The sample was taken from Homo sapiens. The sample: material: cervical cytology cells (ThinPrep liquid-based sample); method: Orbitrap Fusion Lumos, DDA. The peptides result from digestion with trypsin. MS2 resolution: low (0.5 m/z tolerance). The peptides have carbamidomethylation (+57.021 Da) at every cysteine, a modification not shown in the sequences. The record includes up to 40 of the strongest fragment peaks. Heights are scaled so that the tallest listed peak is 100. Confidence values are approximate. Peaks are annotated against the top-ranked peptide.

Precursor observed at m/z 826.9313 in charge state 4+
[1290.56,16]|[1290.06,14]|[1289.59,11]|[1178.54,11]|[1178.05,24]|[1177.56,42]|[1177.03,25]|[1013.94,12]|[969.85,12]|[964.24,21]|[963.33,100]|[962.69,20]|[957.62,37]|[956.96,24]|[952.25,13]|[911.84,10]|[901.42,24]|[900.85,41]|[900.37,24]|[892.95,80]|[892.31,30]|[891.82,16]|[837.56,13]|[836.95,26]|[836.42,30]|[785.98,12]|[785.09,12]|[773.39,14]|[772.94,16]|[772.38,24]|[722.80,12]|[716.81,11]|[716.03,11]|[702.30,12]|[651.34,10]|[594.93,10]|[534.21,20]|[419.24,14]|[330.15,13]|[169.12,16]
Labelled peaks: 651.34 -> y11(2+) | 716.03 -> y12(2+) +E | 772.38 -> y13(2+) +L | 836.42 -> y14(2+) +Q | 900.85 -> y15(2+) +Q | 1013.94 -> y17(2+) +LL | 1177.56 -> y20(2+) +PTE | 1290.06 -> y23(2+) +PGA | 892.95 -> y24(3+) +P | 911.84 -> y25(3+) +G | 963.33 -> y27(3+) +PG | 419.24 -> b4 | 952.25 -> b11 | 330.15 -> b3-H2O | 956.96 -> y16(2+) or y27-H2O(3+)
Rank 1: YSPAPGGPPGAPTELLQQLEAEEKRLAVTER (probable, 90%)
Formula: C145H234N40O48; Monoisotopic mass: 3303.7099 Da; Matched intensity: 50%; Bonds covered: 11 of 30; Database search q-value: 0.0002; Protein: Envoplakin (EVPL, Q92817); Location: 360-390; Organism: Homo sapiens; Measured neutral mass: 3303.696 Da; Residues the ladder does not order: Y1-A4, P5-G6, P9-A11, P12-E14, A21-R31